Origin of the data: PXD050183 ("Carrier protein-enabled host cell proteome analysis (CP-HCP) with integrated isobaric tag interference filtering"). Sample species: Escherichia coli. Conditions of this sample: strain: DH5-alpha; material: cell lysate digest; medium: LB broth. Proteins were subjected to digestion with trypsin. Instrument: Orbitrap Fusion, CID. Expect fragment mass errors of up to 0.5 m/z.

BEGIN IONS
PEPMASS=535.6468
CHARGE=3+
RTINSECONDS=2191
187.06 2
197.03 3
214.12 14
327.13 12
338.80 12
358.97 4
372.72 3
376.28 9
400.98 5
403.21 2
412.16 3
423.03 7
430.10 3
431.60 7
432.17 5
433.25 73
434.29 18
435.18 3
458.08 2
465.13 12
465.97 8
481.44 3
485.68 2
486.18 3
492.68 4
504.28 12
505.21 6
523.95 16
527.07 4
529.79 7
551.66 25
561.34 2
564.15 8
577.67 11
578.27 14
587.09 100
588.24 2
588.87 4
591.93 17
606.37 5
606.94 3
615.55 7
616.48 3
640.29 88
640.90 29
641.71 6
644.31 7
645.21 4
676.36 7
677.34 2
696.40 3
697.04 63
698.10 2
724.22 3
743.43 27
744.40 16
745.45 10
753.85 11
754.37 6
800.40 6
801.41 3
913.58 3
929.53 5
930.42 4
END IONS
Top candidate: (tmt)-VMALVGEN(deam)GAGK(tmt), 0.98
PTMs: a TMT 6/10/11-plex tag on the N-terminus, deamidation on N8 and a TMT 6/10/11-plex tag on K12
Formula: C64[13C]8H123N15[15N]2O21S
Theoretical neutral mass: 1603.9009 Da
Error: +11.0 ppm
Cleavages seen: 8 of 11
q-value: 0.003
Protein: Ribose import ATP-binding protein RbsA 1 (rbsA1, Q8XAW7)
Position in protein: 32-43
Protein's organism: Escherichia coli
Observed mass: 1603.919 Da
Order not fixed by the main ion series: V1-L4
Annotated peaks:
587.09  b10(2+)
433.25  y2
743.43  b5
551.66  b9(2+)
434.29  y2 iso1
744.40  b5 iso1
465.13  b7(2+)
338.80  y5(2+)
504.28  y3
376.28  y1
644.31  b4
676.36  y5
800.40  b6
929.53  b7
930.42  b7 iso1
481.44  y8(2+)
801.41  b6 iso1
677.34  y5 iso1
561.34  y4
403.21  y6(2+)